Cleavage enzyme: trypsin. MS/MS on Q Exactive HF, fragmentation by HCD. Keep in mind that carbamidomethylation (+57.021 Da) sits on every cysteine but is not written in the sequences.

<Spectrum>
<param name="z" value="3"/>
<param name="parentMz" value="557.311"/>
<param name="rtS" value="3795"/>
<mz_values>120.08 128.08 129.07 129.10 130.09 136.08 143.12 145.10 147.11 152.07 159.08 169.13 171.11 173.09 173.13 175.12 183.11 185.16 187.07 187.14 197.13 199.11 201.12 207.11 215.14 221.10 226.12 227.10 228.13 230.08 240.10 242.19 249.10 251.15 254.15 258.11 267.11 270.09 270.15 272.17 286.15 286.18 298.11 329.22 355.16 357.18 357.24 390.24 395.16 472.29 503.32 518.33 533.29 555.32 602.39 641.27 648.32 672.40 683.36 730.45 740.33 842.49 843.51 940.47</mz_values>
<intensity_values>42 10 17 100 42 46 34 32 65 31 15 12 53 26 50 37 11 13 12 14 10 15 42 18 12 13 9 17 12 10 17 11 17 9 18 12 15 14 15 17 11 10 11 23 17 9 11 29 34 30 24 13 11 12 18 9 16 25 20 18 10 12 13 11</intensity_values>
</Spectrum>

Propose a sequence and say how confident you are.
KLSPEQQEQVISGVK (confidence 99%)

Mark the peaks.
y(1)-H2O 129.10
y(1)-NH3 130.09
y(1) 147.11
b(2) 242.19
y(3)-NH3 286.18
b(3) 329.22
internal-PEQ 355.16
internal-EQV 357.18
y(4) 390.24
y(5) 503.32
b(5) 555.32
y(6) 602.39
b(6) 683.36
y(7) 730.45
b(8) 940.47

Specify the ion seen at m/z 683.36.
It is b(6) at m/z 683.36: the first 6 residues (KLSPEQ), charge 1+.

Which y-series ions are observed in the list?
y1, y4, y5, y6 and y7.

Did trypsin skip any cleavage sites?
1, namely after K1.